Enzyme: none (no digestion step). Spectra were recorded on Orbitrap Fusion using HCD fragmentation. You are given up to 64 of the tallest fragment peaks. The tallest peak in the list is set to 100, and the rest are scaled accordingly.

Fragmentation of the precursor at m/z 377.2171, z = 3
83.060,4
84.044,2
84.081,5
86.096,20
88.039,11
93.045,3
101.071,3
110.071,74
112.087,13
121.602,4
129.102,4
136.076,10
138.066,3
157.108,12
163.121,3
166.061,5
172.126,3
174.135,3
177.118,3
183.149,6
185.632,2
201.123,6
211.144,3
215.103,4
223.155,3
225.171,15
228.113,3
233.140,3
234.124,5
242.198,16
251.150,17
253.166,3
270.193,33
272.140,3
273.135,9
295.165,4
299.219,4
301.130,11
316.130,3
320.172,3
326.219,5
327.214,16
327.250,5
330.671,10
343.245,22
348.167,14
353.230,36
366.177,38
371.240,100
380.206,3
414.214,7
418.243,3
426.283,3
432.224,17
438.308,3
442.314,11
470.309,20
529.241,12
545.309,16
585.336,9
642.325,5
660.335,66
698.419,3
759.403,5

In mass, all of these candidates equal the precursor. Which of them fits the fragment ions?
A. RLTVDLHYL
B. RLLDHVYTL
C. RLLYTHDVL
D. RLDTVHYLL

A
Per candidate, the matched b and y ions number 13 for A, 1 for B, 1 for C and 3 for D.

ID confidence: 99%
Fragment ions: 86.096 L/I immonium | 88.039 D immonium | 110.071 H immonium | 112.087 R-NH3 immonium | 136.076 Y immonium | 177.118 b3-H2O++ | 201.123 internal TV | 215.103 internal VD | 223.155 internal LH-CO | 242.198 a2 | 251.150 internal LH | 253.166 b2-NH3 | 270.193 b2 | 273.135 internal HY-CO | 295.165 y2 | 301.130 internal HY | 330.671 y5++ | 343.245 a3 | 353.230 b3-H2O | 366.177 internal DLH | 371.240 b3 | 380.206 y6++ | 414.214 y3-H2O | 418.243 b7++ | 432.224 y3 | 442.314 a4 | 470.309 b4 | 529.241 internal DLHY | 545.309 y4 | 585.336 b5 | 642.325 y5-H2O | 660.335 y5 | 698.419 b6 | 759.403 y6